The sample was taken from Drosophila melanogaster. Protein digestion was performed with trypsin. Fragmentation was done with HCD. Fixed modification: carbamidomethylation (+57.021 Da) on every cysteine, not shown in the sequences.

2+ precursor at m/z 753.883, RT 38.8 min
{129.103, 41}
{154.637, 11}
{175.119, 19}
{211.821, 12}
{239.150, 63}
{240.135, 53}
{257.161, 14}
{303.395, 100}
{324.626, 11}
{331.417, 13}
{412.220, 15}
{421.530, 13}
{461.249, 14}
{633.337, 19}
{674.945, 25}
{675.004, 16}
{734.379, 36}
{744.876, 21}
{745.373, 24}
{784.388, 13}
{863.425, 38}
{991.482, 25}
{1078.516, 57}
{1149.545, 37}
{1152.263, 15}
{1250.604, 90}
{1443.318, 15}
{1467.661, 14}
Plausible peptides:
* QKTASQETTAAAGSR (99%)
PTMs: none | Molecular formula: C59H103N21O25 | Theoretical neutral mass: 1505.7434 Da | Matched intensity: 64% | Protein match: Ornithine aminotransferase, mitochondrial (Oat, Q9VW26) | Species: Drosophila melanogaster | Cleavage: one end was not made by the enzyme
Annotated peaks: y1 175.119, b2-H2O 239.150, b2-NH3 240.135, b2 257.161, b4-NH3 412.220, y5 461.249, y7 633.337, y8 734.379, precursor-H2O++ 744.876, precursor-NH3++ 745.373, y9 863.425, y10 991.482, y11 1078.516, y12 1149.545, y13 1250.604